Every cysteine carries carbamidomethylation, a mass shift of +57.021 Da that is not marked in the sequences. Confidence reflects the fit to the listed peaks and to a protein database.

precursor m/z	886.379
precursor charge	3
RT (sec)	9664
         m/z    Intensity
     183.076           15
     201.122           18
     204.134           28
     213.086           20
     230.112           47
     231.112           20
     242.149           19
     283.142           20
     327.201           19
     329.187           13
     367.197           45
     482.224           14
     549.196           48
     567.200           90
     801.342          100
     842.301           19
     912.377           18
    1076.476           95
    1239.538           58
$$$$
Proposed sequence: (pyro)-QADGPDM(ox)QSLFTQYFQSMTDYGK 0.90
Modifications: cyclisation to pyroglutamate on the N-terminus and oxidation on M7; Bonds covered: 9 of 22; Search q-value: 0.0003; Measured neutral mass: 2656.115 Da; Order not shown by the fragments: Q1-A2, D3-D6, M7-Q8, S9-Q13, F15-Q16, S17-T19, G22-K23
Assignments: b2 = 183.076 | internal SL = 201.122 | y2 = 204.134 | internal PD = 213.086 | internal TQ = 230.112 | y3 = 367.197 | y4 = 482.224 | b6-H2O = 549.196 | b6 = 567.200 | y7 = 801.342 | b8 = 842.301 | y8-NH3 = 912.377 | y9 = 1076.476 | y10 = 1239.538

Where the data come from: The protein sample was treated with trypsin for digestion. Mass spectrometer used: Q Exactive Plus.